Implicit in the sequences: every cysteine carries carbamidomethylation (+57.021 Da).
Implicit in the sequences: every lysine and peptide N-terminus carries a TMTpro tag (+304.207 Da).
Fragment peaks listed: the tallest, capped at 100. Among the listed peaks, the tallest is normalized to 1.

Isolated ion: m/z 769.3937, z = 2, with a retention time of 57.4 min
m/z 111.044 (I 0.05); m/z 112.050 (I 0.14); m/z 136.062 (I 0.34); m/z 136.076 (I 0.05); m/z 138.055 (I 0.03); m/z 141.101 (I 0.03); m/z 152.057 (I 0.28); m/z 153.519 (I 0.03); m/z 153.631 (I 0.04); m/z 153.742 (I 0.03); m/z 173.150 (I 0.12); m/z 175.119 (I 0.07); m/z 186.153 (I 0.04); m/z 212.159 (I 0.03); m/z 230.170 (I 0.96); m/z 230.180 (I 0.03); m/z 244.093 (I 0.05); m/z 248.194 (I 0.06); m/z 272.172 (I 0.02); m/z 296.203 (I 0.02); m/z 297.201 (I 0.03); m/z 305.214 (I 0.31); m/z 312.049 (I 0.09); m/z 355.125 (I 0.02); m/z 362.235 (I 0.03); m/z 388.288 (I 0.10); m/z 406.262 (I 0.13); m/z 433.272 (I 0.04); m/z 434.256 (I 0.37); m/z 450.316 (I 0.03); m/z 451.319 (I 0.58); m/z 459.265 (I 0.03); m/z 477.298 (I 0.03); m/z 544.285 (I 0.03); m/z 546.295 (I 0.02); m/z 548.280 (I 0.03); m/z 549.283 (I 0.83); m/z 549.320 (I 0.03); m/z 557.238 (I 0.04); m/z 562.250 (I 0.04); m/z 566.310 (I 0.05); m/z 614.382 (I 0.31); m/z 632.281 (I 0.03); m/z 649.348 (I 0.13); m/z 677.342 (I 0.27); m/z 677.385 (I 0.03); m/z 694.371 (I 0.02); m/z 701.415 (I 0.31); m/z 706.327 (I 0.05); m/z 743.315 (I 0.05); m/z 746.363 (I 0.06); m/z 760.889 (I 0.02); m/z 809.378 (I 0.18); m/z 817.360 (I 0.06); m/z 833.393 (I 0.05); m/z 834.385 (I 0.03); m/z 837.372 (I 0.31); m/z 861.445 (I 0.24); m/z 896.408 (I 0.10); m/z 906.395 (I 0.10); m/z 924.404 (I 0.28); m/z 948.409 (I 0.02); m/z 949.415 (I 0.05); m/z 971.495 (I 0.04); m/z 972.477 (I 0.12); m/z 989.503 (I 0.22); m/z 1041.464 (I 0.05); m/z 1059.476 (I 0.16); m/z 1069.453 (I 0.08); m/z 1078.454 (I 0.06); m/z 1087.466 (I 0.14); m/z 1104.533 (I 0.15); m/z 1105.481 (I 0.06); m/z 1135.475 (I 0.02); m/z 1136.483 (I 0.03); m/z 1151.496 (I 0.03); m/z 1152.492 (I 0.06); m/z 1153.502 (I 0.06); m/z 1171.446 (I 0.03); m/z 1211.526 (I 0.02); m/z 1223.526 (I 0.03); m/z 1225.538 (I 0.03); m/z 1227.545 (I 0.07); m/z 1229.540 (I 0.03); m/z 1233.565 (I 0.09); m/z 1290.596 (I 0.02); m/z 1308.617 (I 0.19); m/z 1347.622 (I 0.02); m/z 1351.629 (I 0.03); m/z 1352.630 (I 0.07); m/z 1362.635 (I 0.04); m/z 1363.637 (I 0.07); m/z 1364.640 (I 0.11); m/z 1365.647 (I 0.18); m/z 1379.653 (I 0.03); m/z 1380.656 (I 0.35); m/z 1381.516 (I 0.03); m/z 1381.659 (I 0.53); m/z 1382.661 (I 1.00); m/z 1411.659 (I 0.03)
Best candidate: EDQCSYK
How sure: 99%
Could also be: none
Mass error: -0.7 ppm
Bonds covered: 6 of 6
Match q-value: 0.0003
Protein match: Protein cereblon (CRBN, Q96SW2)
Species: Homo sapiens
Observed mass: 1536.773 Da
Peak annotations:
451.32: y(1)
614.38: y(2)
701.42: y(3)
861.45: y(4)
989.50: y(5)
1104.53: y(6)
434.26: b(1)
549.28: b(2)
677.34: b(3)
837.37: b(4)
924.40: b(5)
1087.47: b(6)
971.50: y(5)-18
972.48: y(5)-17
906.40: b(5)-18
1069.45: b(6)-18
406.26: a(1)
649.35: a(3)
809.38: a(4)
896.41: a(5)
1059.48: a(6)
136.08: imm. Y
305.21: cleaved tag

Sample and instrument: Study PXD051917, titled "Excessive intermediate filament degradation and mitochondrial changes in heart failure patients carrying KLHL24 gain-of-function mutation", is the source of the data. The sample was taken from Homo sapiens. Digestion was done with trypsin. Peptides were fragmented with HCD and the spectra were recorded on Orbitrap Exploris 480.